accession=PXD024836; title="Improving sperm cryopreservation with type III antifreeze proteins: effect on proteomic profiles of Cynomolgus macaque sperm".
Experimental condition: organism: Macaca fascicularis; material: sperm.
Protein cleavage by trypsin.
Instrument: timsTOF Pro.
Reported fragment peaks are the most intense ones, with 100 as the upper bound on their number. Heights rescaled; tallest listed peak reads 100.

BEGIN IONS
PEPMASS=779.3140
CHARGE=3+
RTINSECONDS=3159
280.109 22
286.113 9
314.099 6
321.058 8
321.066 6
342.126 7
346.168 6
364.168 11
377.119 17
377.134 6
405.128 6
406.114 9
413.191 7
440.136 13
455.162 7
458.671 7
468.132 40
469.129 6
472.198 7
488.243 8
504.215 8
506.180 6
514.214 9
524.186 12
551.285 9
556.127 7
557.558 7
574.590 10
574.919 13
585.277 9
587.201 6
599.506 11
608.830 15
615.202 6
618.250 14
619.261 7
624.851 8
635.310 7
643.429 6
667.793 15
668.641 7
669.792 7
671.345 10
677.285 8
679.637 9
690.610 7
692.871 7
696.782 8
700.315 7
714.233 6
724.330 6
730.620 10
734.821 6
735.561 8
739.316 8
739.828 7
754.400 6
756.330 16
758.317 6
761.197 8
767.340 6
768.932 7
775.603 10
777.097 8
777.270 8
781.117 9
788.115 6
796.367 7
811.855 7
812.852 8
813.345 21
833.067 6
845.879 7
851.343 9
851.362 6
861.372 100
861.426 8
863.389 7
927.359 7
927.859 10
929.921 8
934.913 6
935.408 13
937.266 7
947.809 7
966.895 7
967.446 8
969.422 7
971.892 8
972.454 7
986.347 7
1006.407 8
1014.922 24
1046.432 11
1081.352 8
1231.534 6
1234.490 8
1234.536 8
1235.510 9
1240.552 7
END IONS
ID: FC[Carbamidomethyl]C[Carbamidomethyl]FPFGSVPDEHGTDVHPM [highly likely]
Molecular formula: C103H142N26O31S3
Calculated mass: 2334.9496 Da
Precursor mass error: -12.6 ppm
Intensity explained: 29%
Backbone bonds with an ion: 8 of 19
Measured neutral mass: 2334.920 Da
Residues the ladder does not order: F1-C2, G7-V9, P10-H13, G14-D16, V17-M20
Peak annotations: 280.109 = a2 | 342.126 = internal PDE | 440.136 = a3 | 468.132 = b3 | 615.202 = b4 | 739.316 = y14^2+ | 756.330 = y7 | 812.852 = y15^2+ | 861.372 = y16^2+ | 927.359 = b16^2+ | 927.859 = b16^2+ iso1 | 934.913 = y17^2+ | 935.408 = y17^2+ iso1 | 1014.922 = y18^2+ | 1234.490 = y11